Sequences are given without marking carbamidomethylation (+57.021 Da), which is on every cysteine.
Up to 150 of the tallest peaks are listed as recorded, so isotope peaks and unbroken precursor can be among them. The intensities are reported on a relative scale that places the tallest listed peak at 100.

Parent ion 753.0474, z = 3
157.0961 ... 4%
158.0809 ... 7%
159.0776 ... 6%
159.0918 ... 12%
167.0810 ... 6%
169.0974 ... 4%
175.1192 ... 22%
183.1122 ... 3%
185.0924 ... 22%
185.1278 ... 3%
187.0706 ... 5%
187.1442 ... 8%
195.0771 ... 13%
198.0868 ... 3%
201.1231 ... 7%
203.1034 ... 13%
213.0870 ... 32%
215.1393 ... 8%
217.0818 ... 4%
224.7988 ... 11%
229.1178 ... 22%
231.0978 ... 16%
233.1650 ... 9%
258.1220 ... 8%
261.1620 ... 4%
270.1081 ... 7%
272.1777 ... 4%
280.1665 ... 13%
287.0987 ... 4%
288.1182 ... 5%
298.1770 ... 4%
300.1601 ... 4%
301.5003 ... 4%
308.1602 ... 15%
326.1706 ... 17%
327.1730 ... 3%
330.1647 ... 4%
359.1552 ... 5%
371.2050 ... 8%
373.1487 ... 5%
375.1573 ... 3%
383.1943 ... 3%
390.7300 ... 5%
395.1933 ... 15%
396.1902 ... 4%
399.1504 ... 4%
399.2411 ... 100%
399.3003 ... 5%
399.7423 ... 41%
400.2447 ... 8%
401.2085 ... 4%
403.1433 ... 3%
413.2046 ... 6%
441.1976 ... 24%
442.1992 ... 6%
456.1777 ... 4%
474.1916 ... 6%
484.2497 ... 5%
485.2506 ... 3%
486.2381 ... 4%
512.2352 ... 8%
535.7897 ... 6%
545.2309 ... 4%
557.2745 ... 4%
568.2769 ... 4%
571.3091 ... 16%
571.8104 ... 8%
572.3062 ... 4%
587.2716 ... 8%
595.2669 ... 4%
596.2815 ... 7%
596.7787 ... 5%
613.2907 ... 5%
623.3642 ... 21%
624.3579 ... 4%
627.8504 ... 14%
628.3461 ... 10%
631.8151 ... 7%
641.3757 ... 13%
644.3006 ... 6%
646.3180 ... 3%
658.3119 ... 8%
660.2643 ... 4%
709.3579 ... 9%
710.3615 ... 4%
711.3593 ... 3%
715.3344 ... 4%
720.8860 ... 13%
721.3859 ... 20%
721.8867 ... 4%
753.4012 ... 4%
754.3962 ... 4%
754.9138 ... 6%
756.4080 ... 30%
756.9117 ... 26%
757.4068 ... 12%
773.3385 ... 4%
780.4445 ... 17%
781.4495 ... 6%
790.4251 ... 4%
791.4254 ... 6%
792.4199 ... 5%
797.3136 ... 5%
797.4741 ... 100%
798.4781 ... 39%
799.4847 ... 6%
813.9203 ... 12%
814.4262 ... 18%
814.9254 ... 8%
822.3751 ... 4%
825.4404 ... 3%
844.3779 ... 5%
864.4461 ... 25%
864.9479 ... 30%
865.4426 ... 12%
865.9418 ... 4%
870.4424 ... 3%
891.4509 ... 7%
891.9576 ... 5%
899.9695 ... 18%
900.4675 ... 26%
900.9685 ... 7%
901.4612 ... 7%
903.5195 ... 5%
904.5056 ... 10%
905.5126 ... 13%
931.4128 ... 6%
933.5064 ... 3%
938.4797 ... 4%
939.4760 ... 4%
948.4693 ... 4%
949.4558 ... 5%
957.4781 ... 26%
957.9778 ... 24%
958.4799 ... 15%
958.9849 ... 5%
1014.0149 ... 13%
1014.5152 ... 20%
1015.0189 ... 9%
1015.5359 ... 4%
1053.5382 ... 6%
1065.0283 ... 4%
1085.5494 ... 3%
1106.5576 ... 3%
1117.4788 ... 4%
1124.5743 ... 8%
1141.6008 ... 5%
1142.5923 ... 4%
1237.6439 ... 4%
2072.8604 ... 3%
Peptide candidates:
#1 ETLDATDAWLASADPNAALRR [99%]
Modified residues: none
Calculated mass: 2256.1135 Da
Mass error: +3.1 ppm
Cleavages seen: 12 of 20
Protein match: Aminopeptidase N (pepN, A0ABY6I568)
Location: 813-833
Explained peaks: 159.0776 internal AS, 159.0918 imm W, 175.1192 y1, 185.1278 internal LA, 187.0706 internal DA, 187.1442 internal TL-CO, 201.1231 internal LD-CO, 203.1034 a2, 213.0870 b2-H2O, 215.1393 internal TL, 217.0818 internal TD, 229.1178 internal LD, 231.0978 b2, 258.1220 internal AW, 270.1081 internal DAT-H2O, 288.1182 internal DAT, 326.1706 b3-H2O, 327.1730 b3-H2O M+1, 330.1647 internal TLD, 359.1552 internal ATDA, 371.2050 internal AWL, 373.1487 internal DAW, 390.7300 y7-NH3++, 399.2411 y7++, 399.7423 y7++ M+1, 400.2447 y7++ M+2, 403.1433 internal DATD, 441.1976 b4-H2O, 442.1992 b4-H2O M+1, 486.2381 internal DAWL, 512.2352 b5-H2O, 535.7897 y10++, 571.3091 y11++, 571.8104 y11++ M+1, 623.3642 internal PNAALR, 627.8504 y12++, 628.3461 y12++ M+1, 720.8860 y13++, 721.3859 y13++ M+1, 721.8867 y13++ M+2, 756.4080 y14++, 756.9117 y14++ M+1, 757.4068 y14++ M+2, 780.4445 y7-NH3, 781.4495 y7-NH3 M+1, 797.4741 y7, 798.4781 y7 M+1, 799.4847 y7 M+2, 813.9203 y15++, 814.4262 y15++ M+1, 814.9254 y15++ M+2, 864.4461 y16++, 864.9479 y16++ M+1, 865.4426 y16++ M+2, 865.9418 y16++ M+3, 891.4509 y17-NH3++, 891.9576 y17-NH3++ M+1, 899.9695 y17++, 900.4675 y17++ M+1, 900.9685 y17++ M+2, 948.4693 y18-H2O++, 957.4781 y18++, 957.9778 y18++ M+1, 958.4799 y18++ M+2, 958.9849 y18++ M+3, 1014.0149 y19++, 1014.5152 y19++ M+1, 1015.0189 y19++ M+2, 1053.5382 y10-NH3, 1124.5743 y11-NH3, 1141.6008 y11

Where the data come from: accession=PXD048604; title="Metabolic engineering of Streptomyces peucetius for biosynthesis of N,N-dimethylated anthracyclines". Sample origin: Streptomyces peucetius subsp. caesius. The industrial Streptomyces peucetius strain G001 was engineered with aclarubicin and rhodomycin pathway genes and a dnrS deletion to produce N,N-dimethylated anthracyclines. Label-free quantitative proteomics of the engineered strain MAG304, grown in E1 medium and harvested after 2, 3 or 4 days, was used to check whether the P450 DoxA is abundant enough. Enzymatic digestion was performed using trypsin. Acquisition: HCD on Q Exactive HF.